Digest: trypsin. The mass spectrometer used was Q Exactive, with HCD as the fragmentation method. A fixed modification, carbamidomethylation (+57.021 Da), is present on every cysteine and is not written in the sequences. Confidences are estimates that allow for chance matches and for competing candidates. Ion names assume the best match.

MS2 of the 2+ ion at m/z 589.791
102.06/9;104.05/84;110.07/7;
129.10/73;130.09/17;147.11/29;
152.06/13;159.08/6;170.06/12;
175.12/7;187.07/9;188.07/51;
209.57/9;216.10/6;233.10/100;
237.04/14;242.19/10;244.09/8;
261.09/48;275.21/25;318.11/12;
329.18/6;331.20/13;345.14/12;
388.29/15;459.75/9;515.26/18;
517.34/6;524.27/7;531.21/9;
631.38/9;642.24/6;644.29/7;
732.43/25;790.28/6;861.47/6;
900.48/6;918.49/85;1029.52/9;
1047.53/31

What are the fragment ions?
* 147.11 = y1 +K
* 275.21 = y2 +K
* 388.29 = y3 +L
* 517.34 = y4 +E
* 631.38 = y5 +N
* 732.43 = y6 +T
* 861.47 = y7 +E
* 918.49 = y8 +G
* 459.75 = y8^2
* 1047.53 = y9 +E
* 524.27 = y9^2
* 261.09 = b2 +ME
* 318.11 = b3 +G
* 129.10 = y1-H2O
* 130.09 = y1-NH3
* 900.48 = y8-H2O
* 1029.52 = y9-H2O
* 515.26 = y9-H2O^2
* 233.10 = a2
* 159.08 = int(EG-CO)
* 187.07 = int(EG)
* 216.10 = int(TN)
* 242.19 = int(LK)
* 244.09 = int(NE)
* 345.14 = int(ETN)
* 102.06 = Imm-E
* 104.05 = Imm-M

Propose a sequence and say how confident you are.
1. MEGETNELKK, 99%